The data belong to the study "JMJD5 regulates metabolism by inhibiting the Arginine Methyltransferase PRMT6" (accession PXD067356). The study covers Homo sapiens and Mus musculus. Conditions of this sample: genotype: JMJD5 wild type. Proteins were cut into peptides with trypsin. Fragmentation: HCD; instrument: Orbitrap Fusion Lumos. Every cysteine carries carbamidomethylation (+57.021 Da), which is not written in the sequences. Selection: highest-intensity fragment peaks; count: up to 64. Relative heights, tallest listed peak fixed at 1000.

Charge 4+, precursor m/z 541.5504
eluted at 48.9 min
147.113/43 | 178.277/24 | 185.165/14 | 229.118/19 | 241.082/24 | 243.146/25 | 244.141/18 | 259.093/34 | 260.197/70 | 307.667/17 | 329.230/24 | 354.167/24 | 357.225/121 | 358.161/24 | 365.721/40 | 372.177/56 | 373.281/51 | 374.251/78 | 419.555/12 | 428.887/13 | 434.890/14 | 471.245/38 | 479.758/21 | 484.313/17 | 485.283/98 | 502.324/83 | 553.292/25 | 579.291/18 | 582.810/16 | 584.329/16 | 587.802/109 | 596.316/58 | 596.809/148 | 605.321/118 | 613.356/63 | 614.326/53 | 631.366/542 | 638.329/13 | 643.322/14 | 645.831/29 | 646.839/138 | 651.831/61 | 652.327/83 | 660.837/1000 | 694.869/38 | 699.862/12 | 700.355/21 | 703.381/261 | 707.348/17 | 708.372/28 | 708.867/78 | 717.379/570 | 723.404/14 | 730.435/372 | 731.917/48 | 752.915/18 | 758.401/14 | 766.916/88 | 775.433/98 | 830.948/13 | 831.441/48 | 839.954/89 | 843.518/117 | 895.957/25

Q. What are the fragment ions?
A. 147.113 (y1); 229.118 (internal VE); 241.082 (internal EE-H2O); 243.146 (b4++); 244.141 (b2); 259.093 (internal EE); 260.197 (y2); 307.667 (b5++); 329.230 (a3); 354.167 (internal EEL-H2O); 357.225 (b3); 358.161 (internal VEE); 365.721 (y6++); 372.177 (internal EEL); 373.281 (y3); 471.245 (b8-NH3++); 479.758 (b8++); 484.313 (y4-H2O); 485.283 (b4); 502.324 (y4); 553.292 (b9++); 587.802 (b10-H2O++); 596.316 (b5-H2O); 596.809 (b10++); 613.356 (y5-H2O); 614.326 (b5); 631.366 (y5); 651.831 (b11-H2O++); 652.327 (b11-NH3++); 660.837 (b11++); 708.372 (b12-H2O++); 708.867 (b12-NH3++); 717.379 (b12++); 723.404 (y12-NH3++); 730.435 (y6); 731.917 (y12++); 758.401 (b13-NH3++); 766.916 (b13++); 775.433 (y13++); 830.948 (y14-H2O++); 831.441 (b14++); 839.954 (y14++); 843.518 (y7); 895.957 (b15++)

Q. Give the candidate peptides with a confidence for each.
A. RSLQESTRFSQLVEELLK (0.99)

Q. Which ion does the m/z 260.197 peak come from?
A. m/z 260.197 is identified as y2, representing the last 2 residues (LK), charge 1+.